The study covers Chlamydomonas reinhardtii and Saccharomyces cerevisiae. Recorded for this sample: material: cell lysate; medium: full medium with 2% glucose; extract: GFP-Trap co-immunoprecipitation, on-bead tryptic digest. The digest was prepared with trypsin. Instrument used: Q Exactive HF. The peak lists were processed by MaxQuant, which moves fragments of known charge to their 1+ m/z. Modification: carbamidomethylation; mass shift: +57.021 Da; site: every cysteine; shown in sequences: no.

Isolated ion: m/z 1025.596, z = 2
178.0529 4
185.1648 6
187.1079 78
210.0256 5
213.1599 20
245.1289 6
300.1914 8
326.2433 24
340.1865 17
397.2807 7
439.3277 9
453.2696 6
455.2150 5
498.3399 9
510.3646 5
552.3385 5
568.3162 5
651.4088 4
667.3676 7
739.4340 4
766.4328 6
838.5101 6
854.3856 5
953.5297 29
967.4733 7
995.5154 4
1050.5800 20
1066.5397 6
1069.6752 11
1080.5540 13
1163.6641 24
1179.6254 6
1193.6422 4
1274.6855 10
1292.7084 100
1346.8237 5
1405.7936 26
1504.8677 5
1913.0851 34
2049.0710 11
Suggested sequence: LVLIANDVDPIELVVFLPA
Certainty: 99%
Chemical formula: C98H160N20O27; Monoisotopic mass: 2049.1762 Da; Matched intensity: 72%; Bonds covered: 14 of 18; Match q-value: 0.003; Termini: one end was not made by the enzyme; Stretches of unproven order: L1-V2, N6-D7, V15-F16, P18-A19
Ions assigned: 1292.7084 b12 | 187.1079 y2 | 953.5297 b9 | 1405.7936 b13 | 1163.6641 b11 | 326.2433 b3 | 1050.5800 b10 | 213.1599 b2 | 340.1865 PIE internal | 439.3277 b4 | 300.1914 y3 | 397.2807 VLIA internal | 838.5101 b8 | 185.1648 a2 | 453.2696 PIEL internal | 552.3385 PIELV internal | 1504.8677 b14 | 510.3646 b5 | 455.2150 DPIE internal | 651.4088 PIELVV internal | 739.4340 b7